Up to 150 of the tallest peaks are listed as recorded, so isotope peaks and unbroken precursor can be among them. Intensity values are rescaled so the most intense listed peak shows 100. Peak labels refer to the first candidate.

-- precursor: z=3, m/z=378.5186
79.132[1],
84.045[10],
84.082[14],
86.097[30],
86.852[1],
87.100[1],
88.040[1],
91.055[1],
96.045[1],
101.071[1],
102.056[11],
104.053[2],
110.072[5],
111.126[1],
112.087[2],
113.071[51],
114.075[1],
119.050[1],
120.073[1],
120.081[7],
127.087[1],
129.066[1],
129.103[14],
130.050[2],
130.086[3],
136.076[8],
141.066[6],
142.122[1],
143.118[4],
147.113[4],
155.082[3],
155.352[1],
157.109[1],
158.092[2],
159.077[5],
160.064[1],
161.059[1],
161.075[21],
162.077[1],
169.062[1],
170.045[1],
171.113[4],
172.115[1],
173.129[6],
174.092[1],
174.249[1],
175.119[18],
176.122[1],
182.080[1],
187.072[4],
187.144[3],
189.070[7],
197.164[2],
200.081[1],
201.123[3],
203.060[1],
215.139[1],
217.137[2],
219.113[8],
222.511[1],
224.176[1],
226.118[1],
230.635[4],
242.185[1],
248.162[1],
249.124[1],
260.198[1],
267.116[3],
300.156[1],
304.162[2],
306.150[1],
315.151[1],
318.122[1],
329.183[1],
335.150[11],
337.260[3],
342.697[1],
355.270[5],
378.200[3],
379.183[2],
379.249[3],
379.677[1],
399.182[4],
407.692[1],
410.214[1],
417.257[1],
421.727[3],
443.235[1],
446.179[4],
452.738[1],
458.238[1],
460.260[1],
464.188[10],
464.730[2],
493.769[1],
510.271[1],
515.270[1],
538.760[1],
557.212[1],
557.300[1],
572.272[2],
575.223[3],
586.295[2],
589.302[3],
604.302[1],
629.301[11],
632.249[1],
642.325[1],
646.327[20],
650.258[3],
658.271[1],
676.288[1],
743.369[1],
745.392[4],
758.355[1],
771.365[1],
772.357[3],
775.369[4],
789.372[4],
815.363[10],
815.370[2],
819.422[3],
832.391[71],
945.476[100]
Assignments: Imm-E-H2O at 84.05, Imm-L/I at 86.10, Imm-L/I M+1 at 87.10, Imm-E at 102.06, Imm-M at 104.05, Imm-R-NH3 at 112.09, internal LG-CO at 143.12, y1-H2O at 157.11, y1-NH3 at 158.09, internal GE-CO at 159.08, a2 at 161.08, a2 M+1 at 162.08, internal GE-H2O at 169.06, internal LG at 171.11, y1 at 175.12, y1 M+1 at 176.12, internal GE at 187.07, b2 at 189.07, y3++ at 230.64, internal LGE at 300.16, y2 at 304.16, y5-NH3++ at 315.15, y7-H2O++ at 407.69, y3-NH3 at 443.24, y3 at 460.26, y8-NH3++ at 464.73, y9++ at 538.76, y4-NH3 at 572.27, y4 at 589.30, y5-NH3 at 629.30, y5 at 646.33, y6 at 775.37, y7-NH3 at 815.36, y7 at 832.39, y8 at 945.48
Rank 1: GMLGEGERER (almost certain, 99%)
Modified residues: none
Elemental formula: C44H76N16O17S
Calculated monoisotopic mass: 1132.5295 Da
Cleavages seen: 9 of 9
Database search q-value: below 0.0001
Species: Verticillium dahliae
Order not shown by the fragments: none

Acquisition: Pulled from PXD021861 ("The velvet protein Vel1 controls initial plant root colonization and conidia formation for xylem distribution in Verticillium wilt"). Material from Verticillium dahliae JR2 was analysed. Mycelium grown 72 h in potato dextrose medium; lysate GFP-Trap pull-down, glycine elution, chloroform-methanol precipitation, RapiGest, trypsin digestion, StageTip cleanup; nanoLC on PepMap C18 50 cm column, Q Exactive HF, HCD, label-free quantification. The sample: strain: JR2; material: mycelium; medium: potato dextrose medium; time: 72 h growth; extract: GFP-Trap affinity pull-down. Proteins were digested with trypsin. Data acquired on Q Exactive HF. Fragment m/z values are singly charged equivalents where a charge could be assigned, and as recorded otherwise.